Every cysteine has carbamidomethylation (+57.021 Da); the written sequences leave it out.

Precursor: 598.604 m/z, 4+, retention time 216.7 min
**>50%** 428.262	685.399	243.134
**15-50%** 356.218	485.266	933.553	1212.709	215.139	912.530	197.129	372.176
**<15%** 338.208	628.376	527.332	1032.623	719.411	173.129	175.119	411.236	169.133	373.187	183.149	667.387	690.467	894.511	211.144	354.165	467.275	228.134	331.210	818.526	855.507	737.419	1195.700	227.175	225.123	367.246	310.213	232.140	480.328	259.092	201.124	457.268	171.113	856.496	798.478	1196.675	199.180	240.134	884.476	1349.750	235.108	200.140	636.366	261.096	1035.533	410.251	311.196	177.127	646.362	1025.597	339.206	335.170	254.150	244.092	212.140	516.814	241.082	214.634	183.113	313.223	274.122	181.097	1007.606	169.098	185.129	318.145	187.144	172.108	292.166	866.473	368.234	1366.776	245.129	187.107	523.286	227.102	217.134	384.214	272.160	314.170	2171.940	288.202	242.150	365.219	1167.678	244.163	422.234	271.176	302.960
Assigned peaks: y1 +R 175.119; y2 +G 232.140; y3 +V 331.210; y4 +P 428.262; y4^2 214.634; y5 +V 527.332; y6 +T 628.376; y7 +G 685.399; y8 +I 798.478; y9 +G 855.507; y10 +G 912.530; y11 +I 1025.597; b2 +PL 211.144; b3 +R 367.246; b4 +L 480.328; b6 +PL 690.467; b7 +Q 818.526; b8 +D 933.553; b8^2 467.275; b9 +V 1032.623; b9^2 516.814; b10 +Y 1195.700; b11 +K[Carbamyl] 1366.776; y4-18 410.251; y4-17 411.236; y7-18 667.387; y10-18 894.511; y11-18 1007.606; b11-17 1349.750; a2 183.149; int VP-28 169.133; int IG 171.113; int TV-28 173.129; int TV-18 183.113; int VP 197.129; int TV 201.124; int IGG 228.134; int LQ 242.150; int QD 244.092; int PVG 254.150; int IGT 272.160; int YK[Carbamyl] 335.170; int PLQ 339.206
Sequences that fit: {"PLRLPLQDVYK[Carbamyl]IGGIGTVPVGR": "99%"}
Mods: carbamylation on K11; Molecular formula: C109H183N31O29; Calculated mass: 2390.3798 Da; Share of listed intensity explained: 58%; Backbone bonds with an ion: 19 of 21; Precursor neutral mass: 2390.387 Da; Residues whose order the peaks leave open: P1-L2, P5-L6

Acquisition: Sample from Homo sapiens. Sample conditions: material: cell line; strain: OVCAR3. Digest: trypsin. Fragment ions were generated by HCD.